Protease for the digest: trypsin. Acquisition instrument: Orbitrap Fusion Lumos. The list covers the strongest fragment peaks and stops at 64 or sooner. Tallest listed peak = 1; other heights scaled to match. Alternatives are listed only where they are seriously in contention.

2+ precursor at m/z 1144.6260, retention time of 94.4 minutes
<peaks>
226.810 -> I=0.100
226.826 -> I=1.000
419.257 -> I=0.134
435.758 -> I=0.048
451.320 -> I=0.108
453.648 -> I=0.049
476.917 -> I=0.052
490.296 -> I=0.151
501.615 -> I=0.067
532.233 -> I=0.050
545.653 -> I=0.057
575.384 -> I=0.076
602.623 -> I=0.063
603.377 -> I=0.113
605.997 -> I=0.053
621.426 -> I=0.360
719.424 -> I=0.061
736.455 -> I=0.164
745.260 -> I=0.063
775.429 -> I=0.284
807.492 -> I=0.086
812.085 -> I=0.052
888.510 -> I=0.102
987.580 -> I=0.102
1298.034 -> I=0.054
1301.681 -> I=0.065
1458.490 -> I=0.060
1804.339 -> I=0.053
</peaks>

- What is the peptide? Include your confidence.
  (tmtpro)-NAIGDIVSMFEAN(deam)GLK(tmtpro) (confidence 0.99)

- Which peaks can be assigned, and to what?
  621.426 [y3], 775.429 [b5], 736.455 [y4], 490.296 [b2], 419.257 [b1], 603.377 [b3], 451.320 [y1], 888.510 [b6], 987.580 [b7], 807.492 [y5], 575.384 [a3], 1301.681 [y9], 719.424 [y4-17]

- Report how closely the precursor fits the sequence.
  The m/z should be 1144.6262 in theory, so the error is -0.2 ppm.

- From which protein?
  Nucleoside diphosphate kinase (ndk, Q6MGU4), residues 18 to 33.

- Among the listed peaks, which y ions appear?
  y1, y3, y4, y5 and y9.